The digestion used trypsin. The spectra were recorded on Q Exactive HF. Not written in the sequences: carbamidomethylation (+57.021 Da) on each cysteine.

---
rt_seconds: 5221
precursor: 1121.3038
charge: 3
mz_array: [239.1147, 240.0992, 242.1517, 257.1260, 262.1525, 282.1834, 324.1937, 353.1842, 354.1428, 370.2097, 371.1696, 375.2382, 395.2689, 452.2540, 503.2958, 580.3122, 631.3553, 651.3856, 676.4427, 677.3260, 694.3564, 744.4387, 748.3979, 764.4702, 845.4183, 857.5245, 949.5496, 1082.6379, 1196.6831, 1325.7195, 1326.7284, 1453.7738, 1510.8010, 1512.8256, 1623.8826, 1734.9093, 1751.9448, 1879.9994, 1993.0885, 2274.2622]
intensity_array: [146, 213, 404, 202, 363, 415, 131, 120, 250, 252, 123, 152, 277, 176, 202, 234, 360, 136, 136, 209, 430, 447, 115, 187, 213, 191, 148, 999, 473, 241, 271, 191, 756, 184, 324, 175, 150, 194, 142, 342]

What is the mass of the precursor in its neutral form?
It is 3360.890 Da, since (m/z − 1.00728) × 3 gives that value.

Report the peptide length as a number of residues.
Residue count: 30.

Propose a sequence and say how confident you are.
(-17.03)-QVIQQNPALLPALLQQLGQENPQLLQQISR
Probability: 0.99
Not ruled out: none

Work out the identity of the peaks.
* 1082.64 = y9
* 1510.80 = y13
* 1196.68 = y10
* 744.44 = y6
* 694.36 = b6
* 282.18 = PAL internal
* 242.15 = IQ internal
* 262.15 = y2
* 631.36 = y5
* 2274.26 = y20
* 1623.88 = y14
* 395.27 = PALL internal
* 1326.73 = y11 isotope
* 370.21 = IQQ internal
* 1325.72 = y11
* 580.31 = b5
* 845.42 = b8-17
* 677.33 = b6-17
* 257.13 = QQ internal
* 503.30 = y4
* 1880.00 = y16
* 1453.77 = y12
* 857.52 = y7
* 452.25 = b4
* 1734.91 = y15-17
* 375.24 = y3
* 1751.94 = y15
* 1993.09 = y17
* 651.39 = PALLQQ internal
* 324.19 = b3
* 371.17 = QQN internal

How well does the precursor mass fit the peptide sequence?
With a calculated m/z of 1121.2912, the error comes to +11.2 ppm.

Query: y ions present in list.
y2, y3, y4, y5, y6, y7, y9, y10, y11, y12, y13, y14, y15, y16, y17 and y20.

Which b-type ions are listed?
b3, b4, b5 and b6.

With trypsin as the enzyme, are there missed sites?
Missed sites: 0.